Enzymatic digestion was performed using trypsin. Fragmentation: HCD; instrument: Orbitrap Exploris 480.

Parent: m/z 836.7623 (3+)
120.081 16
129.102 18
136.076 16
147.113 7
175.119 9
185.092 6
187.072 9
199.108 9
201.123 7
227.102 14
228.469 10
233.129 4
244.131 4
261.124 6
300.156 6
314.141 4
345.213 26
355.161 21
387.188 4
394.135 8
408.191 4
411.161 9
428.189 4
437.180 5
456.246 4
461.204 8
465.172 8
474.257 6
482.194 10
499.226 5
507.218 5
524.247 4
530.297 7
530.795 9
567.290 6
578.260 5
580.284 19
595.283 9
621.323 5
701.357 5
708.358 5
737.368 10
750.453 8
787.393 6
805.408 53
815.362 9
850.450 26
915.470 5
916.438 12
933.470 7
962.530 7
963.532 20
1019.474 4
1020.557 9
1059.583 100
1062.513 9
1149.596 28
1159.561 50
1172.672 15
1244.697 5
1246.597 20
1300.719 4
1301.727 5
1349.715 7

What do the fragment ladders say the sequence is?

The precursor ion at m/z 836.7623 carries charge 3+, so its neutral mass is 2507.265 Da.

From the C-terminus, the y series, with water plus one proton (19.018) as its origin:
y1 147.113: +128.095 = K
y3 345.213: +198.100 = a mass that would fit P + T
y4 474.257: +129.044 = E
y5 621.323: +147.066 = F
y6 708.358: +87.035 = S
y7 805.408: +97.050 = P
y8 933.470: +128.062 = Q
y9 1062.513: +129.043 = E
y10 1159.561: +97.048 = P
y11 1246.597: +87.036 = S
Last y -> MH+ (whole peptide): 1261.68 = a gap, left open

Take a proton (1.007) as the start and read the b series from the N-terminus:
b 737.368: +736.361 = a gap, left open
b 850.450: +113.082 = L/I
b 963.532: +113.082 = L/I
b 1020.557: +57.025 = G
b 1149.596: +129.039 = E
b 1349.715: +200.119 = a mass that would fit L/I + S, or T + V

Given the precursor mass, the b ion at 1149.596 and the y ion at 1246.597 break bonds that are 113.09 apart: L/I

These singly charged ions give only part of the sequence: [736.361 Da]LLGELSPEQPSFE[198.100 Da]K. Leu and Ile weigh the same, so both are written L.

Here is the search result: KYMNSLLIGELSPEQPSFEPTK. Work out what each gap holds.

KYMNSL weighs 736.358, for the gap of 736.361.
PT weighs 198.100, for the gap of 198.100.
The peptide's calculated mass is 2507.262 Da.

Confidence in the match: 99%
Marked peaks: 120.081 -> imm. F | 129.102 -> y1-H2O | 136.076 -> imm. Y | 147.113 -> y1 | 185.092 -> internal SP | 187.072 -> internal GE | 199.108 -> internal PT | 201.123 -> internal SL | 227.102 -> internal PE | 300.156 -> internal IGE | 345.213 -> y3 | 355.161 -> internal PEQ | 387.188 -> internal GELS | 456.246 -> y4-H2O | 461.204 -> internal PSFE | 474.257 -> y4 | 580.284 -> y10^2+ | 621.323 -> y5 | 708.358 -> y6 | 737.368 -> b6 | 787.393 -> y7-H2O | 805.408 -> y7 | 850.450 -> b7 | 916.438 -> y8-NH3 | 933.470 -> y8 | 963.532 -> b8 | 1020.557 -> b9 | 1062.513 -> y9 | 1149.596 -> b10 | 1159.561 -> y10 | 1246.597 -> y11 | 1349.715 -> b12
Likely co-fragmented peptide: AANNGALPPDLSYIVR [z=2] - 175.119 -> y1 | 428.189 -> b5 | 499.226 -> b6 | 750.453 -> y6 | 962.530 -> y8 | 1059.583 -> y9 | 1172.672 -> y10 | 1300.719 -> y12